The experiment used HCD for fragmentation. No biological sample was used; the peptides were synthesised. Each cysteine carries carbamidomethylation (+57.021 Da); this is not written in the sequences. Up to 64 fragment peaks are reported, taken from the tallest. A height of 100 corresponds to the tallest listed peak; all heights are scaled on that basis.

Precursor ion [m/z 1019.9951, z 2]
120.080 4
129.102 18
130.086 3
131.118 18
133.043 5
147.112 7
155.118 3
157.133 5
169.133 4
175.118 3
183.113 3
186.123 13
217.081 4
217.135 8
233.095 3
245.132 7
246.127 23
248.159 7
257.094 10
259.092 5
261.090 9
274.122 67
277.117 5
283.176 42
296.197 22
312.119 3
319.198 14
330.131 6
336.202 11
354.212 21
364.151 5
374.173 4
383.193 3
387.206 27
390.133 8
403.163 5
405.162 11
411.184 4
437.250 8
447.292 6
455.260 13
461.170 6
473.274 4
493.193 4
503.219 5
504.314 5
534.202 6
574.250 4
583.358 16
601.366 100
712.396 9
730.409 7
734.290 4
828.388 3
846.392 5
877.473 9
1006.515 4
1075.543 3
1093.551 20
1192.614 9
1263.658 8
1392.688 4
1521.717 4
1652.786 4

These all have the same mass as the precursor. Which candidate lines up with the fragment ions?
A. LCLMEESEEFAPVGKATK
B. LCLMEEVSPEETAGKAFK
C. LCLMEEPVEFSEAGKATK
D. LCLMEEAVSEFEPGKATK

D

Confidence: high, 99%
Annotated peaks: 120.08 Imm-F | 129.10 y1-H2O | 130.09 y1-NH3 | 133.04 Imm-C(cam) | 147.11 y1 | 186.12 internal GK | 217.08 internal SE | 217.14 internal LM-CO | 233.10 internal ME-CO | 245.13 internal LM | 246.13 a2 | 248.16 y2 | 259.09 internal EE | 261.09 internal ME | 274.12 b2 | 277.12 internal EF | 283.18 internal PGK | 312.12 internal EEA-H2O | 319.20 y3 | 330.13 internal EEA | 354.21 internal PGKA | 364.15 internal SEF | 374.17 internal LME | 387.21 b3 | 390.13 internal MEE | 405.16 internal CLM | 447.29 y4 | 455.26 internal PGKAT | 461.17 internal MEEA | 493.19 internal SEFE | 503.22 internal LMEE | 504.31 y5 | 534.20 internal CLME | 583.36 y6-H2O | 601.37 y6 | 712.40 y7-H2O | 730.41 y7 | 877.47 y8 | 1006.52 y9 | 1075.54 y10-H2O | 1093.55 y10 | 1192.61 y11 | 1263.66 y12 | 1392.69 y13 | 1652.79 y15